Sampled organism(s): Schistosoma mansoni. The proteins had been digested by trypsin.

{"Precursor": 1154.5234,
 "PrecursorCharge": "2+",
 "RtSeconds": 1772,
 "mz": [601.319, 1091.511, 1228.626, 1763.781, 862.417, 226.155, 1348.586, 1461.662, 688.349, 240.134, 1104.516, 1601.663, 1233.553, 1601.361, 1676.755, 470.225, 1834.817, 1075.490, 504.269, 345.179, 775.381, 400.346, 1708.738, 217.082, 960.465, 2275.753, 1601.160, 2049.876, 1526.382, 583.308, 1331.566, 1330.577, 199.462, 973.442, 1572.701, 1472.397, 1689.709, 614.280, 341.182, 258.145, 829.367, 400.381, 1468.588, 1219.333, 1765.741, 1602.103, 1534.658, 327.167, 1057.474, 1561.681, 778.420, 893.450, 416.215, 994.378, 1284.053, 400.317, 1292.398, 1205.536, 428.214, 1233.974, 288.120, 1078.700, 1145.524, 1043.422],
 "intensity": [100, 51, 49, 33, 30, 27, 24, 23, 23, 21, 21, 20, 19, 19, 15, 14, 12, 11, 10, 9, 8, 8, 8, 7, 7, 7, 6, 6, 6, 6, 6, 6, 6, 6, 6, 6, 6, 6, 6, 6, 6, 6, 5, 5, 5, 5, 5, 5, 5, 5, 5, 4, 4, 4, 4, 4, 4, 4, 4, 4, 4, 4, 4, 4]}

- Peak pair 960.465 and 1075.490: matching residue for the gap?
  Gap 115.025: aspartate (D), residue mass 115.027.

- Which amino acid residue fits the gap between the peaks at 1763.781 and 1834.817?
  A residue mass of 71.037, that of alanine (A), matches the observed gap of 71.036.

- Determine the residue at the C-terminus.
  Leucine or isoleucine (L/I)

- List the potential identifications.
  EKSEASSQIDENQSSSPKN[+0.9840]EL
Match probability: 0.95

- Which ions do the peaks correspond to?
  217.082 [int(SE)], 226.155 [int(PK)], 240.134 [b2-H2O], 258.145 [b2], 288.120 [int(SEA)], 327.167 [b3-H2O], 341.182 [int(PKN[+0.9840])], 345.179 [b3], 416.215 [int(KSEA)], 428.214 [int(SPKN[+0.9840])], 470.225 [int(PKN[+0.9840]E)], 504.269 [y4], 583.308 [y5-H2O], 601.319 [y5], 614.280 [b6-H2O], 688.349 [y6], 775.381 [y7], 829.367 [b8-H2O], 862.417 [y8], 960.465 [b9], 973.442 [y9-NH3], 1057.474 [b10-H2O], 1075.490 [b10], 1104.516 [y10], 1145.524 [parent-H2O^2], 1233.553 [y11], 1330.577 [y12-H2O], 1331.566 [y12-NH3], 1348.586 [y12], 1461.662 [y13], 1572.701 [y14-NH3], 1676.755 [y15], 1689.709 [b16-H2O], 1763.781 [y16], 1834.817 [y17]

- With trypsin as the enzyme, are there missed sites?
  2, located after K2 and K18.

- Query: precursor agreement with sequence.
  The theoretical value, m/z 1154.5248, yields a relative error of -1.2 ppm.

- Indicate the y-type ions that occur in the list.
  y4, y5, y6, y7, y8, y10, y11, y12, y13, y15, y16 and y17.